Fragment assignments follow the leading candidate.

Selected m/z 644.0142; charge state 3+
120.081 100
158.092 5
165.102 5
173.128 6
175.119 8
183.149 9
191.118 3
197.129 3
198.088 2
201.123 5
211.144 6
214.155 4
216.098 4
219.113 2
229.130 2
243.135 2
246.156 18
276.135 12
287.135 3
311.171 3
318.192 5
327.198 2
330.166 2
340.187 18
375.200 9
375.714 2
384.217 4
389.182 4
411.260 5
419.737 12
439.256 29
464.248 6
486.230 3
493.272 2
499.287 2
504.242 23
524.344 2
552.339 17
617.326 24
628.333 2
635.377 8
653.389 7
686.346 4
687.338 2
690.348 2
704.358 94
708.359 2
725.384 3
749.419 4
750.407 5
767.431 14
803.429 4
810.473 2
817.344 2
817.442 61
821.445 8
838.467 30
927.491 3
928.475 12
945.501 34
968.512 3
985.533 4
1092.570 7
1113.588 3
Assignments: {"y1": 175.119, "y2": 246.156, "y3": 375.200, "y4": 504.242, "y5": 617.326, "y6": 704.358, "y7": 817.442, "y8": 945.501, "y9": 1092.570, "b2": 211.144, "b3": 340.187, "b4": 439.256, "b5": 552.339, "b6": 653.389, "b7": 767.431, "b8": 838.467, "b9": 985.533, "b10": 1113.588, "y1-17": 158.092, "y2-17": 229.130, "y4-18": 486.230, "y6-18": 686.346, "y6-17": 687.338, "y8-18": 927.491, "y8-17": 928.475, "y8-18^2": 464.248, "b6-18": 635.377, "b7-18": 749.419, "b7-17": 750.407, "b8-17": 821.445, "b9-17": 968.512, "a2": 183.149, "a4": 411.260, "a5": 524.344, "a8": 810.473, "IS-28 internal": 173.128, "AF-28 internal": 191.118, "TN-18 internal": 198.088, "IS internal": 201.123, "TN internal": 216.098, "AF internal": 219.113, "LE internal": 243.135, "FQ internal": 276.135, "TNA internal": 287.135, "SLE internal": 330.166, "immonium F": 120.081}
First choice: PLEVITNAFQISLEEAR (50%); or PLEVLTNAFQISLEEAR (50%)

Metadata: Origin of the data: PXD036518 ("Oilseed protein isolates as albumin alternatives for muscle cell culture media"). Sample conditions: organism: Brassica napus; material: rapeseed protein isolate; extract: alkaline extraction, acid precipitation, soluble at pH 7.2, ultrafiltration 3 kDa. Digested with trypsin. Fragmentation: HCD; instrument: Orbitrap Exploris 480.